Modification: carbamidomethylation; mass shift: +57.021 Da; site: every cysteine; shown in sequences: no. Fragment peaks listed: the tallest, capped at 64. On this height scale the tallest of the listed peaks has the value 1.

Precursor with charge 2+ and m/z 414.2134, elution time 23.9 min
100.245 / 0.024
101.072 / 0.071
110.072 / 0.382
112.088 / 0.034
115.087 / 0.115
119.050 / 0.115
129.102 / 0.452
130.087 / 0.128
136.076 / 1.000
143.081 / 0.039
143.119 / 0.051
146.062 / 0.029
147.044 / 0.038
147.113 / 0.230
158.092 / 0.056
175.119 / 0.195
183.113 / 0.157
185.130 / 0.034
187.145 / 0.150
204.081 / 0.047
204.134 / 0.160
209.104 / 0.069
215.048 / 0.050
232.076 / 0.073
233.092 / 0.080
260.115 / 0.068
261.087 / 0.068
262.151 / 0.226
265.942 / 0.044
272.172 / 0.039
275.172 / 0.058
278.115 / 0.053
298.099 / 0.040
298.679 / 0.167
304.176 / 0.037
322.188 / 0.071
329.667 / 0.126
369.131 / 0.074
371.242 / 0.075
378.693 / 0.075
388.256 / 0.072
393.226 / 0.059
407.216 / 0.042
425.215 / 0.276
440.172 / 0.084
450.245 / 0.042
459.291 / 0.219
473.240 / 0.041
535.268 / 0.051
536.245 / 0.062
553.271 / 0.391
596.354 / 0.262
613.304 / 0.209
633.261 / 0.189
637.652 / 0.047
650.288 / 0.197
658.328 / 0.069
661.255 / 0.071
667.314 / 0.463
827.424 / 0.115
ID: ACHALAGK
Est. probability: 0.99
Mods: only the fixed ones | Formula: C34H58N12O10S | Calculated monoisotopic mass: 826.4120 Da | Intensity explained: 34% | Bond coverage: 7 of 7 | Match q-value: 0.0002 | Measured neutral mass: 826.412 Da
Fragment assignments:
100.245 / 0.024 unassigned
101.072 / 0.071 unassigned
110.072 / 0.382 imm(H)
112.088 / 0.034 unassigned
115.087 / 0.115 unassigned
119.050 / 0.115 unassigned
129.102 / 0.452 y1-18
130.087 / 0.128 y1-17
136.076 / 1.000 unassigned
143.081 / 0.039 unassigned
143.119 / 0.051 unassigned
146.062 / 0.029 unassigned
147.044 / 0.038 unassigned
147.113 / 0.230 y1
158.092 / 0.056 unassigned
175.119 / 0.195 unassigned
183.113 / 0.157 unassigned
185.130 / 0.034 unassigned
187.145 / 0.150 unassigned
204.081 / 0.047 a2
204.134 / 0.160 y2
209.104 / 0.069 unassigned
215.048 / 0.050 unassigned
232.076 / 0.073 b2
233.092 / 0.080 unassigned
260.115 / 0.068 unassigned
261.087 / 0.068 unassigned
262.151 / 0.226 unassigned
265.942 / 0.044 unassigned
272.172 / 0.039 unassigned
275.172 / 0.058 y3
278.115 / 0.053 unassigned
298.099 / 0.040 unassigned
298.679 / 0.167 y6^2
304.176 / 0.037 unassigned
322.188 / 0.071 int HAL
329.667 / 0.126 unassigned
369.131 / 0.074 b3
371.242 / 0.075 unassigned
378.693 / 0.075 y7^2
388.256 / 0.072 y4
393.226 / 0.059 int HALA
407.216 / 0.042 unassigned
425.215 / 0.276 unassigned
440.172 / 0.084 b4
450.245 / 0.042 unassigned
459.291 / 0.219 y5
473.240 / 0.041 unassigned
535.268 / 0.051 unassigned
536.245 / 0.062 unassigned
553.271 / 0.391 unassigned
596.354 / 0.262 y6
613.304 / 0.209 unassigned
633.261 / 0.189 unassigned
637.652 / 0.047 unassigned
650.288 / 0.197 unassigned
658.328 / 0.069 unassigned
661.255 / 0.071 unassigned
667.314 / 0.463 unassigned
827.424 / 0.115 prec

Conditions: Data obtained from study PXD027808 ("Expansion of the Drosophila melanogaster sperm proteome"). The sample was taken from Drosophila melanogaster. The sample: strain: w1118; material: sperm from seminal vesicles; time: 7 days old; medium: cornmeal medium. Peptides were produced with trypsin as the protease. The instrument used was Q Exactive.